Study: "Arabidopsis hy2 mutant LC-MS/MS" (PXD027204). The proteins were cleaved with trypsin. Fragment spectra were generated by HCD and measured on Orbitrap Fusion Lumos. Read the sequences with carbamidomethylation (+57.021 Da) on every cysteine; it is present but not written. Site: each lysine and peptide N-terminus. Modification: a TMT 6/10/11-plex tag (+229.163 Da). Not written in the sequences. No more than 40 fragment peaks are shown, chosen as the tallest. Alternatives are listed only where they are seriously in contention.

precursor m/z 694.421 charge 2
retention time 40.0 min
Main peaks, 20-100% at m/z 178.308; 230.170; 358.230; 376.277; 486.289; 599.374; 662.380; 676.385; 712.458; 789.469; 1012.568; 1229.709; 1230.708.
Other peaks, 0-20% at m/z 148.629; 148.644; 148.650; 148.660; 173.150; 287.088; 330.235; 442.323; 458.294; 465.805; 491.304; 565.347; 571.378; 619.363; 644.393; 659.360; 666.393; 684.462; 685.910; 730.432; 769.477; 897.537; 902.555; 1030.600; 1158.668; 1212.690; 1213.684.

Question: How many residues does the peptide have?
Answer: It contains 8 residues.

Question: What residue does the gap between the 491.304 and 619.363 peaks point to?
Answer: Here the gap is 128.059, a match for glutamine (Q) with its residue mass of 128.059.

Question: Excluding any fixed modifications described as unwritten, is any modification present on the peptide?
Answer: No modifications to list.

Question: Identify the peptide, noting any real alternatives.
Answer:
- QQLLGQDK 99%

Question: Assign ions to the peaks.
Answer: 230.170: intact tag, 330.235: a1, 358.230: b1, 376.277: y1, 458.294: a2, 486.289: b2, 491.304: y2, 571.378: a3, 599.374: b3, 619.363: y3, 659.360: y4-NH3, 676.385: y4, 684.462: a4, 685.910: precursor-NH3^2+, 712.458: b4, 769.477: b5, 789.469: y5, 897.537: b6, 902.555: y6, 1012.568: b7

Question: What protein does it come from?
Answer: 16S rRNA processing protein RimM family (C24_LOCUS24707, A0A5S9YCN4), residues 119 to 126 (not unique: other genes encoding it, 3).

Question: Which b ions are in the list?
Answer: b1, b2, b3, b4, b5, b6 and b7.

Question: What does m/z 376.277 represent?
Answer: Peak at m/z 376.277, assigned y1: the last residue (K), charge 1+.

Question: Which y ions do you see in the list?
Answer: y1, y2, y3, y4, y5 and y6.